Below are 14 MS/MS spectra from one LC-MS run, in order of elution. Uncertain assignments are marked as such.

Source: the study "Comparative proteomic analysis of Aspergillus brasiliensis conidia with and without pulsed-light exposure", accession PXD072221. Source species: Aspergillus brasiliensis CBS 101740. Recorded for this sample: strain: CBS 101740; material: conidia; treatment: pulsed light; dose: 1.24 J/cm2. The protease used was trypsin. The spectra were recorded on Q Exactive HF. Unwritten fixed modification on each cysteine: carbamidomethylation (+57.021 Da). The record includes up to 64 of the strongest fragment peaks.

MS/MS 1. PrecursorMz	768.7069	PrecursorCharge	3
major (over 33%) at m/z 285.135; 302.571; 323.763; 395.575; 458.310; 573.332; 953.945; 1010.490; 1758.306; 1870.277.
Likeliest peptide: HFIEGGDYGNREENIN[Deamidated]GLIR
Match confidence: 60%
Assigned peaks:
y4 458.310
y5 573.332
y17^2 953.945
y18^2 1010.490
b2 285.135

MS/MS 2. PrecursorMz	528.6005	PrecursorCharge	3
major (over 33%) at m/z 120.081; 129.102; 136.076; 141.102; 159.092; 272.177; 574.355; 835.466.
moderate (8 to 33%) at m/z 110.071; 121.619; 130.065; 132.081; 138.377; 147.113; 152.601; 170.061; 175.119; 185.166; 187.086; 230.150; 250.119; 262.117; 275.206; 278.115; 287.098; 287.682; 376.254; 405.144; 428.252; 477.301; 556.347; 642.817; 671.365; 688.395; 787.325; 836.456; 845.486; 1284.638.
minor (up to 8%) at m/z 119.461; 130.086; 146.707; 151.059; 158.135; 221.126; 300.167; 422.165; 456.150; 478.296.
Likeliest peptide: unidentified

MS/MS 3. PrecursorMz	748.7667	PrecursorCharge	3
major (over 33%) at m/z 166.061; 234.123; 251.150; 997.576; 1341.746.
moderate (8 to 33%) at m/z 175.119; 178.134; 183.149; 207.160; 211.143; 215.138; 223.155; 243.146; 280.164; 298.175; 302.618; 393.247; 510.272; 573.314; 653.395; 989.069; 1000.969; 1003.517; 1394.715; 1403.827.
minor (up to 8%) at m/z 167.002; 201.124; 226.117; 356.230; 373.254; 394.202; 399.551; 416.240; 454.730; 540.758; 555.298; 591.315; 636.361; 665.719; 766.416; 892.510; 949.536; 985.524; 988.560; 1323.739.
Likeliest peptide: IHPLSINKPLKPLSDW[Dioxidation]VVR
Match confidence: 40%
Assigned peaks:
y1 175.119
y3 373.254
y4 591.315
y8 1003.517
y11 1341.746
y15^2 892.510
y17^2 997.576
b2 251.150
y3-NH3 356.230
y4-H2O 573.314
y8-H2O 985.524
y11-H2O 1323.739
y17-H2O^2 988.560
y17-NH3^2 989.069
a2 223.155
internal-PL-CO 183.149
internal-LS 201.124
internal-PL 211.143
internal-NK 243.146
internal-PLS-H2O 280.164
internal-PLS 298.175
internal-PLSINK 653.395

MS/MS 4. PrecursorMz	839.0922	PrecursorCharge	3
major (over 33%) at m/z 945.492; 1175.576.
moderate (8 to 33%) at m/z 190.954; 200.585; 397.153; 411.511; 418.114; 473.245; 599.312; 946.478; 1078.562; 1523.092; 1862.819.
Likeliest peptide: unidentified

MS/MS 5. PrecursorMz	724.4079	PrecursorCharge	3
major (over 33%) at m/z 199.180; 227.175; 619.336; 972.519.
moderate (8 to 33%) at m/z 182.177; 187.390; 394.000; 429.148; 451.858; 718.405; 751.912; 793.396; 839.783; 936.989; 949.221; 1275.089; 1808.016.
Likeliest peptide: LIAELEGKDIQELVAEGSKK picked at isotope +1
Match confidence: 60%
Assigned peaks:
y6 619.336
y7 718.405
y17^2 936.989
y18^2 972.519
b2 227.175
a2 199.180

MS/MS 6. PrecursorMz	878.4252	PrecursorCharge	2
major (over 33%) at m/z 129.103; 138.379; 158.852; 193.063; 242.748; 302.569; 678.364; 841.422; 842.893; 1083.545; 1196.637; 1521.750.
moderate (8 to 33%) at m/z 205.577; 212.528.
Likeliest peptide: SGENGNLELYGPMVFK picked at isotope +1
Match confidence: 85%
Calculated mass: 1753.8345 Da
Explained intensity: 40%
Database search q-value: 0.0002
From protein: Carrier domain-containing protein (ASPBRDRAFT_131188, A0A1L9UCM5)
Residues: 371-386
Assigned peaks:
y6 678.364
y7 841.422
y9 1083.545
y10 1196.637
y1-H2O 129.103

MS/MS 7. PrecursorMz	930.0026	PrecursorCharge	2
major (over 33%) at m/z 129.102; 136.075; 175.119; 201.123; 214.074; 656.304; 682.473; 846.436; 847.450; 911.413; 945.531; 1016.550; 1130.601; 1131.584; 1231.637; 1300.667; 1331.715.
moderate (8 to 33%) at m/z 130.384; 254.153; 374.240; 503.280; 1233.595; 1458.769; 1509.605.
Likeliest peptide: LSAQQVTNAVTEIEGGIK picked at isotope +1
Match confidence: 90%
Calculated mass: 1856.9844 Da
Explained intensity: 48%
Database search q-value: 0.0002
From protein: Uncharacterized protein (ASPBRDRAFT_201675, A0A1L9U1N3)
Residues: 697-714
Assigned peaks:
y4 374.240
y5 503.280
y9 945.531
y10 1016.550
y11 1130.601
y12 1231.637
y14 1458.769
b2 201.123
y1-H2O 129.102
b3-H2O 254.153

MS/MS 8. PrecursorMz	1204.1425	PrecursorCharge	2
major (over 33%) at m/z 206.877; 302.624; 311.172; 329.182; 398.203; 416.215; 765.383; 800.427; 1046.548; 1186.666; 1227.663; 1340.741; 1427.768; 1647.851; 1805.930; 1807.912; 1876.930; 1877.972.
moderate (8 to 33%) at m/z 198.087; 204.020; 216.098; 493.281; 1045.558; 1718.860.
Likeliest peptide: SIQSIASAGYSITNLVSQTLHSK picked at isotope +2
Match confidence: 90%
Calculated mass: 2404.2598 Da
Explained intensity: 61%
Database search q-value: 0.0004
From protein: Nephrocystin 3-like N-terminal domain-containing protein (ASPBRDRAFT_211648, A0A1L9U3L0)
Residues: 550-572
Assigned peaks:
y7 800.427
y11 1227.663
y12 1340.741
y13 1427.768
y15 1647.851
y17 1805.930
y18 1876.930
b3 329.182
b4 416.215
b3-H2O 311.172
b4-H2O 398.203
internal-QS-H2O 198.087
internal-QS 216.098

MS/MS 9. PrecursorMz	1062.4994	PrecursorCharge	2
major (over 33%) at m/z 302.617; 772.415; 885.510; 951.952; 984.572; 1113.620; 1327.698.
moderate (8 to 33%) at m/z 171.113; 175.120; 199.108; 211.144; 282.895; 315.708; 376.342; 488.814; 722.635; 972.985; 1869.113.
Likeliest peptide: GYPTDM[Oxidation]DDVEVINQLLER picked at isotope +1
Match confidence: 90%
Calculated mass: 2121.9889 Da
Explained intensity: 65%
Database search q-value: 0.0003
From protein: AB hydrolase-1 domain-containing protein (ASPBRDRAFT_201318, A0A1L9U3D4)
Residues: 65-82
Assigned peaks:
y1 175.120
y6 772.415
y7 885.510
y8 984.572
y9 1113.620
y11 1327.698
y16^2 951.952
internal-PT-CO 171.113
internal-PT 199.108

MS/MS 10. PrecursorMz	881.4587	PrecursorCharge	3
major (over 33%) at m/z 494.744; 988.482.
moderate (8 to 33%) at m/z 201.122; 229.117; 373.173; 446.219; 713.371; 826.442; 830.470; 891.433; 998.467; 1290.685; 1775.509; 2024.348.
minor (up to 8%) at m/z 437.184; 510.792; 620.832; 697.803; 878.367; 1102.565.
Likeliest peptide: SGIDPSLVNDISVGSVLPPGGGATEFR picked at isotope +1
Match confidence: 60%
Assigned peaks:
y9 891.433
y9^2 446.219
y10 988.482
y10^2 494.744
b4 373.173
b10 998.467
y15-H2O^2 713.371
internal-SL 201.122
internal-ID 229.117

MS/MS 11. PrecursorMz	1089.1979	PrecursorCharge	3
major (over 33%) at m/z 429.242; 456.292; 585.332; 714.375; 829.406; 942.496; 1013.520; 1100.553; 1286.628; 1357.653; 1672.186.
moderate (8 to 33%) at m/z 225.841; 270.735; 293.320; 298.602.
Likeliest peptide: LDNLNSSFCATVGLIDSVADASALDEEPAIR picked at isotope +2
Match confidence: 85%
Calculated mass: 3262.5664 Da
Explained intensity: 73%
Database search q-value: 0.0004
From protein: aspartyl aminopeptidase (ASPBRDRAFT_116002, A0A1L9UVG8)
Residues: 273-303
Assigned peaks:
y4 456.292
y5 585.332
y6 714.375
y7 829.406
y8 942.496
y9 1013.520
y10 1100.553
y12 1286.628
y13 1357.653

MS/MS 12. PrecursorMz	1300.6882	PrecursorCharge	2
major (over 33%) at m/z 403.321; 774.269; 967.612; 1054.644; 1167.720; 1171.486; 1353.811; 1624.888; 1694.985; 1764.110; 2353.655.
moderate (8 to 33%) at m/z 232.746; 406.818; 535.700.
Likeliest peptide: TETSEDEIAGNVWISPLLALELAK picked at isotope +1
Match confidence: 60%
Assigned peaks:
y9 967.612
y10 1054.644
y11 1167.720
y12 1353.811
y16 1694.985
b7-H2O 774.269

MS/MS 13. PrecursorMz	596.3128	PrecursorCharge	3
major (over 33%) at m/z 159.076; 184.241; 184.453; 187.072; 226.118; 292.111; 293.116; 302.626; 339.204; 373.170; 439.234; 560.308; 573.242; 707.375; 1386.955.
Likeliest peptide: ADVSEAPFNVLVHLM[Oxidation]K picked at isotope +1
Match confidence: 45%
Assigned peaks:
y12^2 707.375
b2 187.072
b4 373.170
b6 573.242
a2 159.076

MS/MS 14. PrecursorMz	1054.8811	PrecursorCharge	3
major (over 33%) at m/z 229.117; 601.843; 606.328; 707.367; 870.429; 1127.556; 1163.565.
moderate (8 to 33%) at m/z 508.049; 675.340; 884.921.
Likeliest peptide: DLINGLSSTTYVLITDTNIGSLYTPSFQK picked at isotope +1
Match confidence: 50%
Not ruled out: DLIN[Deamidated]GLSSTTYVLITDTNIGSLYTPSFQK - 10%
Assigned peaks (first sequence):
y5 606.328
y6 707.367
y7 870.429
y10 1127.556
b2 229.117